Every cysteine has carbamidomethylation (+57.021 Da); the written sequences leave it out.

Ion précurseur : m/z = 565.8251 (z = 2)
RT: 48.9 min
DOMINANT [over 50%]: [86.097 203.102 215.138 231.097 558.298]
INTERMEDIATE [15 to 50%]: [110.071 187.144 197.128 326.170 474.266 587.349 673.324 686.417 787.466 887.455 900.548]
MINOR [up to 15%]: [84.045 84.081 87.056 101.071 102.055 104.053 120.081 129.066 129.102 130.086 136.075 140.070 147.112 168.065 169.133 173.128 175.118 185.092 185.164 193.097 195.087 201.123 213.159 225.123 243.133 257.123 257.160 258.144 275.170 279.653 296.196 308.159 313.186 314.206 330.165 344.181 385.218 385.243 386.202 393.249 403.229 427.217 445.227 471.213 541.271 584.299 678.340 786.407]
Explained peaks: 147.11: y1, 275.17: y2, 403.23: y3, 474.27: y4, 587.35: y5, 686.42: y6, 787.47: y7, 900.55: y8, 231.10: b2, 344.18: b3, 445.23: b4, 129.10: y1-H2O, 130.09: y1-NH3, 257.16: y2-H2O, 258.14: y2-NH3, 385.22: y3-H2O, 386.20: y3-NH3, 326.17: b3-H2O, 427.22: b4-H2O, 203.10: a2, 173.13: int(TV-CO), 185.16: int(VL-CO), 187.14: int(IT-CO), 197.13: int(IT-H2O), 201.12: int(TV), 213.16: int(VL), 215.14: int(IT), 225.12: int(EI-H2O), 243.13: int(EI), 257.12: int(QQ), 296.20: int(ITV-H2O), 313.19: int(LAQ), 314.21: int(ITV), 385.24: int(TVLA), 84.05: Imm-E-H2O, 84.08: Imm-K-NH3, 86.10: Imm-L/I, 101.07: Imm-Q, 102.06: Imm-E
Best candidate: TEITVLAQQK (50%); TELTVLAQQK (50%)
Observed mass: 1129.636 Da

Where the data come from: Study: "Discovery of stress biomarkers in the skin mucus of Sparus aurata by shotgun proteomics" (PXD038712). The sample analysed here came from Sparus aurata. Sample details: material: skin mucus; treatment: hypoxia. The enzyme used for digestion was trypsin. The instrument was Q Exactive.